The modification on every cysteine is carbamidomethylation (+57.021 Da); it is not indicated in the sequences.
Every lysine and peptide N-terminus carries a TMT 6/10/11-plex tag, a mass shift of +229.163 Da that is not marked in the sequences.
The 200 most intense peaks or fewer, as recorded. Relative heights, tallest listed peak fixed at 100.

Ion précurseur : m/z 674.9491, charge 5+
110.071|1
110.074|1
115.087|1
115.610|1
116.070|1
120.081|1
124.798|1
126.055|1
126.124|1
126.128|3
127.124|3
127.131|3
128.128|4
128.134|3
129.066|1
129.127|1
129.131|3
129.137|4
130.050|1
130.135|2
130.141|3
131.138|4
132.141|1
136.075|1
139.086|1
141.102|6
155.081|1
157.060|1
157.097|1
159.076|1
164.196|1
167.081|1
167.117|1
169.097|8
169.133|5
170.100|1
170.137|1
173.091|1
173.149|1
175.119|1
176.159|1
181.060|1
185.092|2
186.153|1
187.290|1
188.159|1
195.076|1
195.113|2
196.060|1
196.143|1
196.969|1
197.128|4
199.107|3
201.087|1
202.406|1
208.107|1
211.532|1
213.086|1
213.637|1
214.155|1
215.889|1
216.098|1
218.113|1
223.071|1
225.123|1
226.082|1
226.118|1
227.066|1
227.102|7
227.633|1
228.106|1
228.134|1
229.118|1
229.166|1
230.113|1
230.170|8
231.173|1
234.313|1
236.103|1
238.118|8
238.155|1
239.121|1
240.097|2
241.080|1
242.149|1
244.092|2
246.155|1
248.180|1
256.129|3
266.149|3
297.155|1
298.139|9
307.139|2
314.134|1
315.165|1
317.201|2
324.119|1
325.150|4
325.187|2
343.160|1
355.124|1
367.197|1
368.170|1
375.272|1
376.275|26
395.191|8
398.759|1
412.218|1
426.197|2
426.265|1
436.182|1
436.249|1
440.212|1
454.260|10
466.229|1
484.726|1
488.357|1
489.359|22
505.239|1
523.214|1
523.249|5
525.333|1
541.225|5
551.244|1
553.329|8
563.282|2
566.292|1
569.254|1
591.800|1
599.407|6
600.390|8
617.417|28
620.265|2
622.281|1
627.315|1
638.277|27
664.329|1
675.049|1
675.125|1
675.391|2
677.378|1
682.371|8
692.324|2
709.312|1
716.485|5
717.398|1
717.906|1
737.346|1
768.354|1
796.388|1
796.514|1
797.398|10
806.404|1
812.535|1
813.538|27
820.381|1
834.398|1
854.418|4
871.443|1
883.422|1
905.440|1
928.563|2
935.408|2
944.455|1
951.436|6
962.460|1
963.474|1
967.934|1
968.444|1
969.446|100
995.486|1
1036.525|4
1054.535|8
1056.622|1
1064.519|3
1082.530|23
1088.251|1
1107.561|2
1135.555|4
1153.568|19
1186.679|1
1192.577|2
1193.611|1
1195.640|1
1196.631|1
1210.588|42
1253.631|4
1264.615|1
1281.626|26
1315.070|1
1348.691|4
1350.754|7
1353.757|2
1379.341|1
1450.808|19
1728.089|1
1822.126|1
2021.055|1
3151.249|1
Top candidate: SHVEDGDIAGAPASSPEAPPAEQDPVQLK - confident
Modifications: only the fixed ones | Calculated mass: 3369.7094 Da | Share of listed intensity explained: 89% | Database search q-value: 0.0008 | From protein: Ribosome-binding protein 1 (RRBP1, Q9P2E9) | Species: Homo sapiens | Measured neutral mass: 3369.709 Da | Order not fixed by the main ion series: P12-A18, P20-E22
Peaks accounted for: 969.446 is b7, 1210.588 is b10, 617.417 is y3, 813.538 is y5, 638.277 is PPAEQD internal, 376.275 is y1, 1281.626 is b11, 1082.530 is b8, 489.359 is y2, 1153.568 is b9, 1450.808 is y11, 454.260 is b2, 797.398 is b5, 298.139 is PEA internal, 600.390 is y3-NH3, 238.118 is PAS-H2O internal, 682.371 is b4, 395.191 is PEAP internal, 169.097 is AP internal, 230.170 is tag ion, 1054.535 is a8, 553.329 is b3, 227.102 is PE internal, 951.436 is b7-H2O, 141.102 is AP-CO internal, 599.407 is y3-H2O, 716.485 is y4, 523.249 is PPAEQ internal, 169.133 is PV-CO internal, 541.225 is PAEQD internal, 128.128 is reporter ion, 197.128 is PV internal, 1253.631 is a11, 1135.555 is b9-H2O, 131.138 is reporter ion, 854.418 is b6, 129.137 is reporter ion, 256.129 is PAS internal, 266.149 is APP internal, 127.131 is reporter ion, 127.124 is reporter ion, 126.128 is reporter ion, 199.107 is PE-CO internal, 1064.519 is b8-H2O, 128.134 is reporter ion, 129.131 is reporter ion, 130.141 is reporter ion, 130.135 is reporter ion, 928.563 is y6, 325.187 is PVQ internal, 1353.757 is y10, 563.282 is PEAPPA internal, 195.113 is PP internal, 1192.577 is b10-H2O, 426.197 is PAEQ internal, 317.201 is b1, 185.092 is SP internal, 244.092 is QD internal, 1056.622 is y7, 426.265 is a2, 167.081 is SP-H2O internal, 343.160 is PASS internal, 569.254 is PASSPE internal, 297.155 is AGAP internal, 110.071 is Imm-H, 239.121 is PAS-H2O internal M+1, 796.514 is y5-NH3, 677.378 is y10++, 201.087 is EA internal, 314.134 is SPE internal, 129.066 is AG internal, 525.333 is a3, 228.106 is PE internal M+1, 228.134 is VQ internal, 398.759 is y5-NH3++, 440.212 is QDPV internal, 213.086 is DP internal, 227.633 is b2++, 436.249 is b2-H2O, 226.118 is GAP internal, 242.149 is QL internal, 170.100 is AP internal M+1, 170.137 is PV-CO internal M+1, 159.076 is AS internal, 214.155 is QL-CO internal, 717.398 is y11-NH3++, 216.098 is QD-CO internal, 717.906 is y11-NH3++ M+1, 157.097 is SP-CO internal, 229.118 is VE internal, 231.173 is tag ion M+1, 132.141 is reporter ion M+1, 173.091 is EA-CO internal, 167.117 is PP-CO internal, 129.127 is reporter ion, 126.124 is reporter ion

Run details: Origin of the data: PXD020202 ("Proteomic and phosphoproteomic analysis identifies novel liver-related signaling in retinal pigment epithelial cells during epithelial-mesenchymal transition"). Sampled organism(s): Homo sapiens. Sample conditions: strain: hiPSC-derived retinal pigment epithelium (from IMR-90 fibroblast iPSCs); material: cells. Enzyme: trypsin. The mass spectrometer was Q Exactive. Charge deconvolution was applied to those fragments whose charge was readable.